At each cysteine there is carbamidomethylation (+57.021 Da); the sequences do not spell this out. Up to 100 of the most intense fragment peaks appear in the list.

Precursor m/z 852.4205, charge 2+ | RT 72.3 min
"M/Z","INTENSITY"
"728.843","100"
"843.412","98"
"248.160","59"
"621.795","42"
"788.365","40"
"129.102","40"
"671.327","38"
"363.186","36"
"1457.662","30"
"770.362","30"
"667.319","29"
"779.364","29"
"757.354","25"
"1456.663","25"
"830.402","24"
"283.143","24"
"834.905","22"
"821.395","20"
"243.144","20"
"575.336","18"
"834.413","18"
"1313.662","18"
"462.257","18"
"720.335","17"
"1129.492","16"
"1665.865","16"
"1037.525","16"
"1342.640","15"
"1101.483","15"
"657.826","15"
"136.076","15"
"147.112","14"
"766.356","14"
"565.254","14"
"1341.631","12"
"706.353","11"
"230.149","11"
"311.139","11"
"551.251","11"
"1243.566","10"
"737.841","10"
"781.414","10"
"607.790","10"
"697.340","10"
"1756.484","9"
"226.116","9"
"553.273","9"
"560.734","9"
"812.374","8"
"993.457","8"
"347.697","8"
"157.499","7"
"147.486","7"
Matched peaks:
129.102,y1-H2O+
136.076,imm(Y)
147.112,y1+
230.149,y2-H2O+
243.144,internal-NK
248.160,y2+
283.143,a2+
311.139,b2+
363.186,y3+
462.257,y4+
553.273,b4+
565.254,b9++
575.336,y5+
621.795,b10++
667.319,b5+
671.327,b11++
697.340,y12++
720.335,b12-NH3++
728.843,b12++
770.362,b13-H2O++
779.364,b13++
843.412,prec-H2O++
1037.525,y9+
1129.492,b9+
1341.631,b11+
1342.640,b11+ M+1
1456.663,b12+
1457.662,b12+ M+1
Best match: FYNKNPDLVLVDTK, carrying a calcium ion in place of two protons (+37.947 Da) at an undetermined site, 90%
Protein's organism: Bacillus atrophaeus; Neutral mass: 1702.826 Da

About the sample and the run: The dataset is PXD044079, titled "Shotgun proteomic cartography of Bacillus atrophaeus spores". Taxonomy: Bacillus atrophaeus ATCC 9372. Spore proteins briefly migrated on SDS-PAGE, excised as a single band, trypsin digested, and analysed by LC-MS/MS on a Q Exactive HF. Sample conditions: strain: ATCC 9372; material: spores; extract: SDS-PAGE single band, trypsin digest. The protein sample was treated with trypsin for digestion. Measured on Q Exactive HF.